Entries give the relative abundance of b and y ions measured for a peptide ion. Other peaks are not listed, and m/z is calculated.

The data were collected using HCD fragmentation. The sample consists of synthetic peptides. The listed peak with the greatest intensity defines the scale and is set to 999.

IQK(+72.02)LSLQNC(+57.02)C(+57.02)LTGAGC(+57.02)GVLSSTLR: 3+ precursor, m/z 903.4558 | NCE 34
175.119 369 y1
242.150 279 b2
288.203 79 y2
389.251 65 y3
442.266 999 b3
476.283 247 y4
499.287 56 b8++
555.350 303 b4
563.315 559 y5
642.382 229 b5
676.399 856 y6
755.466 148 b6
775.467 158 y7
832.489 718 y8
883.525 165 b7
997.568 49 b8
1049.541 338 y10
1117.042 47 b20++
1177.599 327 y12

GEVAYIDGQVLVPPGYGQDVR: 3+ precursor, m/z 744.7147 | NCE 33
175.119 125 y1
187.071 149 b2
195.111 12 y3++
274.187 625 y2
286.140 205 b3
357.177 97 b4
369.182 12 y6++
389.214 11 y3
446.220 275 y8++
494.746 679 y9++
520.240 77 b5
574.294 69 y5
633.324 61 b6
737.358 58 y6
748.351 32 b7
794.379 214 y7
805.373 14 b8
891.432 432 y8
933.431 80 b9
988.485 999 y9
1032.500 118 b10
1087.553 103 y10
1145.584 42 b11
1200.637 34 y11
1244.652 12 b12

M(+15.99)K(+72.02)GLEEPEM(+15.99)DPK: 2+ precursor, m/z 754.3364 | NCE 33
147.113 175 y1
244.166 999 y2
348.159 354 b2
359.193 33 y3
405.180 244 b3
506.228 64 y4
518.264 77 b4
647.307 51 b5
732.323 296 y6
776.349 31 b6
861.366 77 y7
990.408 122 y8
1103.493 39 y9
1160.514 99 y10

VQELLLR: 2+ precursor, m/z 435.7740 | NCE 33
175.119 398 y1
228.134 231 b2
288.203 180 y2
357.177 38 b3
401.287 209 y3
514.371 334 y4
643.414 999 y5
771.472 315 y6